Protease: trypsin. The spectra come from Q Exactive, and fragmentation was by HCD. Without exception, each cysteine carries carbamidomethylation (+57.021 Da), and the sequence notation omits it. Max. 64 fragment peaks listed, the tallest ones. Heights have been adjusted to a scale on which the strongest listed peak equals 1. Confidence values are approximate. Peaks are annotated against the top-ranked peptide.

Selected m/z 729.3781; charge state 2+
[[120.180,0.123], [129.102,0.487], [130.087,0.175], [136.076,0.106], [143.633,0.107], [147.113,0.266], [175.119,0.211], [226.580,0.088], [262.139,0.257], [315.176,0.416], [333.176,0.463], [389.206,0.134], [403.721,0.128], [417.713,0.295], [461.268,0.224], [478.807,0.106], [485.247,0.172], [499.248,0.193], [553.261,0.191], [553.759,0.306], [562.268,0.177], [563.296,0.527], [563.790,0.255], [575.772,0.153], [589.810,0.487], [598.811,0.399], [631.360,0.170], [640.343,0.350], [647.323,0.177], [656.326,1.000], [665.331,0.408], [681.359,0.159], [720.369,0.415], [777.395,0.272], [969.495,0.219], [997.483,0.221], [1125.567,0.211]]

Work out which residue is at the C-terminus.
The residue is lysine (K).

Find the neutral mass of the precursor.
Evaluating 2 × (m/z − 1.00728) gives 1456.742 Da.

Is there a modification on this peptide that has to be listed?
Nope.

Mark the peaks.
| m/z | ion |
|---|---|
| 656.33 | b12++ |
| 563.30 | b10++ |
| 589.81 | b11-H2O++ |
| 129.10 | y1-H2O+ |
| 333.18 | y3+ |
| 315.18 | b3+ |
| 720.37 | prec-H2O++ |
| 598.81 | b11++ |
| 640.34 | b6+ |
| 417.71 | b8++ |
| 777.40 | b7+ |
| 147.11 | y1+ |
| 262.14 | y2+ |
| 563.79 | y10-NH3++ |
| 461.27 | y4+ |
| 997.48 | b9+ |
| 969.50 | a9+ |
| 1125.57 | b10+ |
| 499.25 | b9++ |
| 647.32 | b12-H2O++ |
| 130.09 | y1-NH3+ |
| 681.36 | y6+ |
| 389.21 | b7++ |
| 136.08 | imm Y |

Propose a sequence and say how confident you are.
1. GTRPVEHGYKADK: 99%

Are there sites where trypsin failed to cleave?
Missed after K10; count 1.

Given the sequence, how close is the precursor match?
Against the calculated m/z of 729.3784, the error is -0.4 ppm.